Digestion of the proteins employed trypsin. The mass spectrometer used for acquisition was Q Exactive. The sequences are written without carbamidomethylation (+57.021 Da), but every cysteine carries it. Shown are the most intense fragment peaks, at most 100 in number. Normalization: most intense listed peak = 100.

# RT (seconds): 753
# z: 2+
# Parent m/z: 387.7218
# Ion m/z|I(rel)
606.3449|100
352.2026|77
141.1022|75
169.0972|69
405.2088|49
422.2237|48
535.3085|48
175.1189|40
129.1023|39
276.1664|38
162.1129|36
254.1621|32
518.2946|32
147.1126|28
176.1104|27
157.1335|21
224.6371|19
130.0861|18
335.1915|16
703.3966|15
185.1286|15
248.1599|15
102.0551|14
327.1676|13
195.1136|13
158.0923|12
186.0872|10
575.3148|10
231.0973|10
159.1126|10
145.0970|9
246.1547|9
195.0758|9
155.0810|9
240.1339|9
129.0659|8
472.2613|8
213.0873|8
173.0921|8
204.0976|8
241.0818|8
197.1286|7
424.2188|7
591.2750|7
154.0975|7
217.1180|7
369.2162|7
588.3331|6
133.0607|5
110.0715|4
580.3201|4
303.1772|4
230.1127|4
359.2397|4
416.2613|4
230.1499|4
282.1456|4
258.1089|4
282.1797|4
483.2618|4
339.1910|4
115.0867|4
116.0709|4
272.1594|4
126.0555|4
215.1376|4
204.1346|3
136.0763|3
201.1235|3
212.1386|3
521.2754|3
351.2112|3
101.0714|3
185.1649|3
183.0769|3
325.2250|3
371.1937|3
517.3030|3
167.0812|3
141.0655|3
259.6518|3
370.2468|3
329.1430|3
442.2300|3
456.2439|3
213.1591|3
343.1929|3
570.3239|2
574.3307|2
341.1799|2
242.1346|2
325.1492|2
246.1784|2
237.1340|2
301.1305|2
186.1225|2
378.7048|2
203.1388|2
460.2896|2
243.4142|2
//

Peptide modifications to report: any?
Negative.

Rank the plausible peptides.
APAISSTK [99%]

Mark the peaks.
mz,ion
129.1023,y1-H2O
130.0861,y1-NH3
141.1022,a2
147.1126,y1
157.1335,int AI-CO
169.0972,b2
185.1286,int AI
201.1235,int IS
212.1386,a3
230.1499,y2-H2O
240.1339,b3
248.1599,y2
272.1594,int AIS
282.1797,int PAI
335.1915,y3
343.1929,y7-H2O++
352.2026,y7++
422.2237,y4
456.2439,int PAISS
535.3085,y5
588.3331,y6-H2O
606.3449,y6
703.3966,y7

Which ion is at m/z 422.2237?
m/z 422.2237 is labelled y4, which refers to the last 4 residues (SSTK), charge 1+.

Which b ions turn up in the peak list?
b2 and b3.